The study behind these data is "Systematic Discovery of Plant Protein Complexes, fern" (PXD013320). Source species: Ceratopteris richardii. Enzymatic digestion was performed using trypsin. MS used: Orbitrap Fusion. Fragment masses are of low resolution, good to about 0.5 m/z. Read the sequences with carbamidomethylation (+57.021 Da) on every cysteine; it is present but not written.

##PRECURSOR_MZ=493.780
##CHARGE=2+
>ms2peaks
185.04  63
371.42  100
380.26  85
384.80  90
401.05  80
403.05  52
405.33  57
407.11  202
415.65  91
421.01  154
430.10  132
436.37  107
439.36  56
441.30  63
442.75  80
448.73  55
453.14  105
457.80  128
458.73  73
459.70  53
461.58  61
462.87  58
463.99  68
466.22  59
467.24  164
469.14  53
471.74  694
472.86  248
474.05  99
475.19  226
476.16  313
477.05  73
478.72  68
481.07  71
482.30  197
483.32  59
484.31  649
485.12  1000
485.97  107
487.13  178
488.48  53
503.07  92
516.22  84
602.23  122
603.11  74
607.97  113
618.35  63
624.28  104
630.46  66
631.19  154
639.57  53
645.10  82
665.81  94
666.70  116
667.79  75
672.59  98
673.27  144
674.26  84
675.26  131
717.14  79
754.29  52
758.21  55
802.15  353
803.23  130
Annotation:
503.07: y4
602.23: y5 +V
673.27: y6 +A
802.15: y7 +E
185.04: b2 +LA
484.31: b5 +EAV
466.22: b5-H2O
485.12: parent-H2O++
674.26: y6 isotope
803.23: y7 isotope
Candidates, best first:
1) LAEAVNEIK (prob. 98%)
Modified residues: none
Formula: C43H75N11O15
Calculated mass: 985.5444 Da
Explained intensity: 31%
Bonds covered: 4 of 8
Precursor neutral mass: 985.545 Da
Residues whose order the peaks leave open: L1-A2, N6-K9